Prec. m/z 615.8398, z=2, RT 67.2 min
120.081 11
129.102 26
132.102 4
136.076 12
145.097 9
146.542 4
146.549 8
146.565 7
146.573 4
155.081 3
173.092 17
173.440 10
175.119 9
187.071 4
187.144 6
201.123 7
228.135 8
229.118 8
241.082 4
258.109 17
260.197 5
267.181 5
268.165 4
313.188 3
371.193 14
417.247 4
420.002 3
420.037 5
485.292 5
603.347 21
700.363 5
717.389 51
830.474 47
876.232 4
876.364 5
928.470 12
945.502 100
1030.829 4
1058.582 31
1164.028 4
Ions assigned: {"y1 +R": 175.12, "y3 +LE": 417.25, "y5 +SV": 603.35, "y6 +N": 717.39, "y7 +L": 830.47, "y8 +D": 945.50, "y9 +I": 1058.58, "b2 +AT": 173.09, "y6-NH3": 700.36, "y8-NH3": 928.47, "b2-H2O": 155.08, "b3-H2O": 268.17, "a2": 145.10, "int(ID-CO)": 201.12, "int(LN)": 228.14, "int(ID)": 229.12}
Best candidate: ATIDLNSVLER
Confidence: 0.99
Modifications: none; Formula: C52H91N15O19; Theoretical neutral mass: 1229.6616 Da; Precursor mass error: +2.8 ppm; Explained intensity: 66%; Bonds covered: 7 of 10; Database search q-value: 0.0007; Protein's organism: Homo sapiens; Stretches of unproven order: A1-T2, S7-V8, L9-E10

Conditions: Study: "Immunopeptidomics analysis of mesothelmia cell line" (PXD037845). Species of origin: Homo sapiens. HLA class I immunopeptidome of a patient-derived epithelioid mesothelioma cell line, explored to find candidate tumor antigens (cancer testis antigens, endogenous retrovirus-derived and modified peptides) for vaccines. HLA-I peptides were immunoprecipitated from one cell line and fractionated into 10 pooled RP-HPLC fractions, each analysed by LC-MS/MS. The peptides under study were measured in the absence of a protease digestion step. Run on Orbitrap Fusion.